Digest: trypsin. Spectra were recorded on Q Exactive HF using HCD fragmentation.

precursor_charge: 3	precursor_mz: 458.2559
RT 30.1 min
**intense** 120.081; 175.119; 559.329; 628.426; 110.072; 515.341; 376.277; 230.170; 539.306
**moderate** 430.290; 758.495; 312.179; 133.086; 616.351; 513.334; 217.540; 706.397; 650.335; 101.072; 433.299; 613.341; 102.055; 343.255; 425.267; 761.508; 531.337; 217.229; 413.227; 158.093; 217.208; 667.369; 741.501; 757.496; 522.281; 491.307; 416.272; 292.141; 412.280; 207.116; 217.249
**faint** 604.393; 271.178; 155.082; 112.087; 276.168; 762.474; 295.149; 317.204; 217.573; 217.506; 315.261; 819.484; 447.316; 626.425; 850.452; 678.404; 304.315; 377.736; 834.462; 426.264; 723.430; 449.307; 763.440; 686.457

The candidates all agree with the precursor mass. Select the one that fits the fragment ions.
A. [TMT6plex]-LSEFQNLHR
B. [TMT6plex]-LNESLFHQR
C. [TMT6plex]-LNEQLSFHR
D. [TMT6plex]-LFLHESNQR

A
The matched b and y ions number 10 for A, 2 for B, 3 for C and 2 for D.

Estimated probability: 99%
Peak assignments: y_1 = 175.119 | y_2 = 312.179 | y_3 = 425.267 | y_4 = 539.306 | y_5 = 667.369 | b_1 = 343.255 | b_2 = 430.290 | b_3 = 559.329 | b_4 = 706.397 | b_5 = 834.462 | y_1-NH3 = 158.093 | y_2-NH3 = 295.149 | y_4-NH3 = 522.281 | y_5-NH3 = 650.335 | b_2-H2O = 412.280 | a_1 = 315.261 | a_3 = 531.337 | a_4 = 678.404 | imm(Q) = 101.072 | imm(E) = 102.055 | imm(H) = 110.072 | imm(R-NH3) = 112.087 | imm(F) = 120.081 | tag ion = 230.170